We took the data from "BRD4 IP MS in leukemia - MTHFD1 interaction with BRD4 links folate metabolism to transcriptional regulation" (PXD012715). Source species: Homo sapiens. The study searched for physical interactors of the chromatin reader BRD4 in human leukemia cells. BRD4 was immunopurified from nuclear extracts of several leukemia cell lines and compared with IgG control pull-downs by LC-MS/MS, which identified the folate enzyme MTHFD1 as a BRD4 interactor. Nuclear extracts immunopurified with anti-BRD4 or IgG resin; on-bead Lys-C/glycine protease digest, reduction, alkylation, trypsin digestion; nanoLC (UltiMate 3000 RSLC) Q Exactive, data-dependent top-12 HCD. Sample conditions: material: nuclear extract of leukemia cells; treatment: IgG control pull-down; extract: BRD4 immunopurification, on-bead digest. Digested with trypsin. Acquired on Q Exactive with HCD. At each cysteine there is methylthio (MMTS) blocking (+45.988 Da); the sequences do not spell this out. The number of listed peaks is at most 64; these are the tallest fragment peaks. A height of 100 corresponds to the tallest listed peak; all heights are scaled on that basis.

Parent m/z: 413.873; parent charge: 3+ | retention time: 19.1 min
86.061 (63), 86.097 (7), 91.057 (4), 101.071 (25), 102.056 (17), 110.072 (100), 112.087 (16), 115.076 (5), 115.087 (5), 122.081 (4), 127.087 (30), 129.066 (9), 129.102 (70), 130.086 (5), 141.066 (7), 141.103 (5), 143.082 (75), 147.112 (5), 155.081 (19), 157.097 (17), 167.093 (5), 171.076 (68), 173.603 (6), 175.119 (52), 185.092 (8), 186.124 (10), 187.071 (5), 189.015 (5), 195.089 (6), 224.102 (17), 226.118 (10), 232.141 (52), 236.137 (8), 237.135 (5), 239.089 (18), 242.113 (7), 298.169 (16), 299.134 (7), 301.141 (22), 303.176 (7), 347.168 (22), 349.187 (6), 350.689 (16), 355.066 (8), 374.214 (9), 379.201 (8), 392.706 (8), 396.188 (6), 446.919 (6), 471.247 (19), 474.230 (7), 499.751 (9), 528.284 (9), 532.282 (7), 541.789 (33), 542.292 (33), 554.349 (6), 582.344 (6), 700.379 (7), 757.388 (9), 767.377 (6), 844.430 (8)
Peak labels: 112.087 [imm. R-NH3] | 143.082 [a(2)] | 171.076 [b(2)] | 175.119 [y(1)] | 224.102 [b(3)-H2O] | 226.118 [int(AGP)] | 232.141 [y(2)] | 242.113 [b(3)] | 299.134 [b(4)] | 347.168 [y(3)] | 350.689 [y(7)(2+)] | 379.201 [y(8)(2+)] | 396.188 [b(5)] | 471.247 [y(10)(2+)] | 499.751 [y(11)(2+)] | 532.282 [y(5)] | 700.379 [y(7)] | 757.388 [y(8)] | 844.430 [y(9)]
Top hit: GP(+15.99)AGPSGPAGKDGR
Chance of being right: 70%
Neutral mass: 1238.597 Da